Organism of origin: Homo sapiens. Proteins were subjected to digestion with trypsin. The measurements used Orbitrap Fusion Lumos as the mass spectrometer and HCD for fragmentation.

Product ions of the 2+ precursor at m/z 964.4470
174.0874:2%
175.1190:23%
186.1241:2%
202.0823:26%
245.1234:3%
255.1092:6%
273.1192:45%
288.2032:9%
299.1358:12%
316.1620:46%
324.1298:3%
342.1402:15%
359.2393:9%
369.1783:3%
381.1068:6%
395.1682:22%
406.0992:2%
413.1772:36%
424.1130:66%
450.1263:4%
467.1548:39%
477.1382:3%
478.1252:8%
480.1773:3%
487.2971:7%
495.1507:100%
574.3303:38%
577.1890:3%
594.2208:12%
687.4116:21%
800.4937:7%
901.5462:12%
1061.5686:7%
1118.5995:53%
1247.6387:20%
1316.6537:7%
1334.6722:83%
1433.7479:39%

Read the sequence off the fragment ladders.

At charge 2+, a precursor m/z of 964.4470 gives a neutral mass of 1926.879 Da.

We read the y series from the C-terminus, starting from water plus a proton (19.018):
y1 175.1190: +156.1012 = R
y2 288.2032: +113.0842 = L/I
y3 359.2393: +71.0361 = A
y4 487.2971: +128.0578 = Q
y5 574.3303: +87.0332 = S
y6 687.4116: +113.0813 = L/I
y7 800.4937: +113.0821 = L/I
y8 901.5462: +101.0525 = T
y9 1061.5686: +160.0224 = C(+57.02)
y10 1118.5995: +57.0309 = G
y11 1247.6387: +129.0392 = E
y12 1334.6722: +87.0335 = S
y13 1433.7479: +99.0757 = V
Mass difference, last y ion to MH+: 494.14 = a stretch that the mass alone does not identify

For the b series, read from the N-terminus and start from a proton (1.007):
b2 202.0823: +201.0750 = a gap that could be N + S
b3 273.1192: +71.0369 = A
b4 424.1130: +150.9938 = C(+47.98)
b5 495.1507: +71.0377 = A
b6 594.2208: +99.0701 = V

Together the steps give {201.0750}AC(+47.98)AVSEGC(+57.02)TLLSQALR, with each open stretch written as its mass. L = Leu or Ile.

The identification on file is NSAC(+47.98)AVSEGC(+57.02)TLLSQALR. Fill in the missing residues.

Gap 201.0750 -> NS (201.075)
Whole peptide: calculated 1926.878 Da, measured 1926.879.

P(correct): 90%
Fragment ions: 174.0874 is a2, 175.1190 is y1, 202.0823 is b2, 245.1234 is a3, 255.1092 is b3-H2O, 273.1192 is b3, 288.2032 is y2, 359.2393 is y3, 381.1068 is SAC(+47.98)A internal, 406.0992 is b4-H2O, 424.1130 is b4, 467.1548 is a5, 477.1382 is b5-H2O, 478.1252 is b5-NH3, 487.2971 is y4, 495.1507 is b5, 574.3303 is y5, 577.1890 is b6-NH3, 594.2208 is b6, 687.4116 is y6, 800.4937 is y7, 901.5462 is y8, 1061.5686 is y9, 1118.5995 is y10, 1247.6387 is y11, 1316.6537 is y12-H2O, 1334.6722 is y12, 1433.7479 is y13